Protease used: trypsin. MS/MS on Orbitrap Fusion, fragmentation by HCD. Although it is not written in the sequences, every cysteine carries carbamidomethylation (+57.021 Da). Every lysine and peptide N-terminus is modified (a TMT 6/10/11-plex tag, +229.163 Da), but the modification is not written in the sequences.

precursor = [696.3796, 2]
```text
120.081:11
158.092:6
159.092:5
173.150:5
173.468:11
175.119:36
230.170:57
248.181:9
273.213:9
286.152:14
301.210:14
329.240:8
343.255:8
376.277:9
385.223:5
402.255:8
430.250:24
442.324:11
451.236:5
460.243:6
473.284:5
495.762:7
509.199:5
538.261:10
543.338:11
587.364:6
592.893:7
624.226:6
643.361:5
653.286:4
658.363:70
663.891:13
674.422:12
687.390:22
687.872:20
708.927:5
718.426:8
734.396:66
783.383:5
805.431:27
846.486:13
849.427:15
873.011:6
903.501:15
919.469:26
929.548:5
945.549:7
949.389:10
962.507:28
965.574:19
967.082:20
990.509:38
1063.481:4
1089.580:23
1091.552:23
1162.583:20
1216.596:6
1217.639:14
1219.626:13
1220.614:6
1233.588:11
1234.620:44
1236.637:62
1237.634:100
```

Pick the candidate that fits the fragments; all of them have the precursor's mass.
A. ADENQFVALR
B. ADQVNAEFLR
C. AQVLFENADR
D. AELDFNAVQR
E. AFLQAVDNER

D
A count of matched b and y ions gives 4 for A, 5 for B, 4 for C, 15 for D and 4 for E.

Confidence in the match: high
Annotation: 120.081: immonium F; 158.092: y1-NH3; 175.119: y1; 230.170: intact tag; 273.213: a1; 286.152: y2-NH3; 301.210: b1; 385.223: y3-NH3; 402.255: a2; 430.250: b2; 473.284: y4; 543.338: b3; 658.363: b4; 687.872: precursor-NH3²⁺; 734.396: y6; 805.431: b5; 849.427: y7; 919.469: b6; 962.507: y8; 990.509: b7; 1089.580: b8; 1091.552: y9; 1217.639: b9